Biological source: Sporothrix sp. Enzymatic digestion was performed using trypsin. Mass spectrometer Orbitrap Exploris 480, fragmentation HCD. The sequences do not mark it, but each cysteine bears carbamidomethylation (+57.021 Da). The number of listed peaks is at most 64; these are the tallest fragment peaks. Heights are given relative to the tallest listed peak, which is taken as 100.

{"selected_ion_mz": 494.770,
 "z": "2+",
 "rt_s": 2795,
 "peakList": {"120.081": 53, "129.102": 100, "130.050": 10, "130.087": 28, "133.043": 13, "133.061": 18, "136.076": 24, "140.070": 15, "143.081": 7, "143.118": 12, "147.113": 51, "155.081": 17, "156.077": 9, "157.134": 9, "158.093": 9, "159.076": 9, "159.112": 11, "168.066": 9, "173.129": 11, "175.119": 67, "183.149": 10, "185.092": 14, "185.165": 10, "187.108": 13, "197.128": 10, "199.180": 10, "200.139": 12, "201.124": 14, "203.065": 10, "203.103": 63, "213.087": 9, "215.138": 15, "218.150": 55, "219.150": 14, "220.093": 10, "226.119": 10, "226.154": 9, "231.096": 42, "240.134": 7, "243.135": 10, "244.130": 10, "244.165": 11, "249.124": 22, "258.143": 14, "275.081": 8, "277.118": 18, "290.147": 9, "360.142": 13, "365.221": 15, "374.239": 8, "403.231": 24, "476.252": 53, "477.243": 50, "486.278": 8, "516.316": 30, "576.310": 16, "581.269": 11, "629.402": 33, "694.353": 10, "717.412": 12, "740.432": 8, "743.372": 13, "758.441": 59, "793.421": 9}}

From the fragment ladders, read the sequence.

The precursor is at m/z 494.770, its charge is 2+, and its neutral mass is 987.525 Da.

y ions, from the C-terminus, starting at water plus a proton (19.018):
y1 175.119: +156.101 = R
y2 290.147: +115.028 = D
y3 403.231: +113.084 = L/I
y4 516.316: +113.085 = L/I
y5 629.402: +113.086 = L/I
y6 758.441: +129.039 = E
Last y ion to MH+: 230.09 = tentatively E + T, or M + V, order unknown

b series (read from the N-terminus; start 1.007, a proton):
b2 231.096: +230.089 = tentatively E + T, order unknown
b3 360.142: +129.046 = E

Reading, N- to C-terminus: {230.089}ELLLDR (unresolved stretches are given as masses). Leu and Ile weigh the same, so both are written L.

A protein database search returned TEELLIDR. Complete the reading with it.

230.089 Da is TE, whose residues add up to 230.090.
The whole peptide comes to 987.524 Da, against 987.525 measured.

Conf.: 0.99
Explained peaks:
158.093  y(1)-NH3
175.119  y(1)
203.103  a(2)
213.087  b(2)-H2O
231.096  b(2)
290.147  y(2)
360.142  b(3)
403.231  y(3)
516.316  y(4)
629.402  y(5)
740.432  y(6)-H2O
758.441  y(6)